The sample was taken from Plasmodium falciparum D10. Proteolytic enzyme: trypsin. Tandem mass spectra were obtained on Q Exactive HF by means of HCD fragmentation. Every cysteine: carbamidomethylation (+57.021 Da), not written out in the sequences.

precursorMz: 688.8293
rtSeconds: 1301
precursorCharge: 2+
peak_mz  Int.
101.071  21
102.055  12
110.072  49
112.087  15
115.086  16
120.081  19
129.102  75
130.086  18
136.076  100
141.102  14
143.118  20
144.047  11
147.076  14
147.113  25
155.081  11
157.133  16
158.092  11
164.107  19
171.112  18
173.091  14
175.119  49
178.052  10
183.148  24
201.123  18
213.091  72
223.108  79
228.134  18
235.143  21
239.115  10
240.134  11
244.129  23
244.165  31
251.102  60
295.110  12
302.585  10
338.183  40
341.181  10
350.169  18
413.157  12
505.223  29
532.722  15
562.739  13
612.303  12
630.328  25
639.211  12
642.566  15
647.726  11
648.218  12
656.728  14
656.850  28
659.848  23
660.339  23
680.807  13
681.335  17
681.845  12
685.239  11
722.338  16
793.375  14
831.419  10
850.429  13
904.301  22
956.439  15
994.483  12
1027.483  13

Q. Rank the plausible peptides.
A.
1. SYVAYASYNNPK: confident, 99%

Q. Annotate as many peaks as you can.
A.
immonium Y 136.076
a2 223.108
y1-H2O 129.102
b2 251.102
y2 244.165
y1 147.113
y1-NH3 130.086
b3 350.169
y6 722.338
y8 956.439
y7 793.375
y9 1027.483
y3-NH3 341.181